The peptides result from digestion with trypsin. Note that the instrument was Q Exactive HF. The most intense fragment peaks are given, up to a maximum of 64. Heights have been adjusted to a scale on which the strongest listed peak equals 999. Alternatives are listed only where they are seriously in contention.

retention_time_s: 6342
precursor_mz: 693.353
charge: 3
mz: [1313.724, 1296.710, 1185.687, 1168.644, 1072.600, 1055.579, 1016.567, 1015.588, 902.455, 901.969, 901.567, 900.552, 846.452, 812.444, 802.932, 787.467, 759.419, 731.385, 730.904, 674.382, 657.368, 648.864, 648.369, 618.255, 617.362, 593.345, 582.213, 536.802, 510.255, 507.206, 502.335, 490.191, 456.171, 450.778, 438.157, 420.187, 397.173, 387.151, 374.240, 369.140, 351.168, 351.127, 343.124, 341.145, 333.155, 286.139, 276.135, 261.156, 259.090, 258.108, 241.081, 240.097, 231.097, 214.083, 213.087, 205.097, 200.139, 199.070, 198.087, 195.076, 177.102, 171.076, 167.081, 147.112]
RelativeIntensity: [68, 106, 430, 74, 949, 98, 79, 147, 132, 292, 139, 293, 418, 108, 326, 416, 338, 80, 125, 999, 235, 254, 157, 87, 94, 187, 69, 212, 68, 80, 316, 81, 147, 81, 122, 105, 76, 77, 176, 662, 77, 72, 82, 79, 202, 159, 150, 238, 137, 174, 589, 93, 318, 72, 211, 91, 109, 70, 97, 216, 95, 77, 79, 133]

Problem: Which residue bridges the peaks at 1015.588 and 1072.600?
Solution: The step is 57.012; glycine (G) has residue mass 57.021 and matches it.

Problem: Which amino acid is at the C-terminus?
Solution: K = lysine.

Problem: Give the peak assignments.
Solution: [(147.112, "y1 +K"), (261.156, "y2 +N"), (374.240, "y3 +L"), (502.335, "y4 +K"), (617.362, "y5 +D"), (674.382, "y6 +G"), (787.467, "y7 +I"), (900.552, "y8 +L"), (450.778, "y8²⁺"), (1015.588, "y9 +D"), (1072.600, "y10 +G"), (536.802, "y10²⁺"), (1185.687, "y11 +L"), (593.345, "y11²⁺"), (657.368, "y12²⁺ +Q"), (730.904, "y13²⁺ +F"), (759.419, "y14²⁺ +G"), (802.932, "y15²⁺ +S"), (846.452, "y16²⁺ +S"), (259.090, "b2 +EE"), (387.151, "b3 +Q"), (1055.579, "y10-NH3"), (1168.644, "y11-NH3"), (1296.710, "y12-NH3"), (648.369, "y12-H2O²⁺"), (648.864, "y12-NH3²⁺"), (901.969, "y17-NH3²⁺"), (241.081, "b2-H2O"), (369.140, "b3-H2O"), (456.171, "b4-H2O"), (231.097, "a2"), (177.102, "int. GF-CO"), (205.097, "int. GF"), (240.097, "int. EQ-H2O"), (258.108, "int. EQ"), (276.135, "int. FQ"), (286.139, "int. LGD"), (333.155, "int. GFQ"), (420.187, "int. SGFQ")]

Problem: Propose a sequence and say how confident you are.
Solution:
- EEQSSGFQLGDLIGDKLNK (confident)